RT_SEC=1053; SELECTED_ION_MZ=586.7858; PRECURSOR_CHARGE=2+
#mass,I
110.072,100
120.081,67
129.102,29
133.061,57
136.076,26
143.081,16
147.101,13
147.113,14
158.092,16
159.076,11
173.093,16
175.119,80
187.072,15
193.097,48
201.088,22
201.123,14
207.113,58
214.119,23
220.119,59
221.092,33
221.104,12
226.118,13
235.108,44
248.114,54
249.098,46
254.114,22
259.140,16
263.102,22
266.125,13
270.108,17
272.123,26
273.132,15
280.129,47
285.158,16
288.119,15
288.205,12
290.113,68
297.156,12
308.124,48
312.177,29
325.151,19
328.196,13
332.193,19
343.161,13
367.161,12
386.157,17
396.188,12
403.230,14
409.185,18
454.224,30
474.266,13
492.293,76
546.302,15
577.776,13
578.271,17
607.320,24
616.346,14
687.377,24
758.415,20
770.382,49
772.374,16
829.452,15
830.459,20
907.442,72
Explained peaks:
y1: 175.119
y2: 288.205
y4: 492.293
y5: 607.320
y6: 770.382
y7: 907.442
y7++: 454.224
b2: 266.125
y1-NH3: 158.092
y3-NH3: 328.196
b2-H2O: 248.114
b2-NH3: 249.098
b3-NH3: 386.157
precursor-H2O++: 577.776
precursor-NH3++: 578.271
imm. H: 110.072
imm. F: 120.081
imm. Y: 136.076
Leading candidate: QHHYDFGLR
P(correct): 0.99
Mods: none
Calculated monoisotopic mass: 1171.5523 Da
Matched intensity: 40%
Cleavages seen: 6 of 8
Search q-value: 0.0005
Order not fixed by the main ion series: Q1-H2, F6-G7

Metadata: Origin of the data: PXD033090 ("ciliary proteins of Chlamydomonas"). Source organism: Chlamydomonas reinhardtii. The sample: strain: 21gr (CC-1690, mt+); genotype: wild type; material: cilia. Proteolytic enzyme: trypsin. Tandem mass spectra were obtained on Q Exactive HF by means of HCD fragmentation.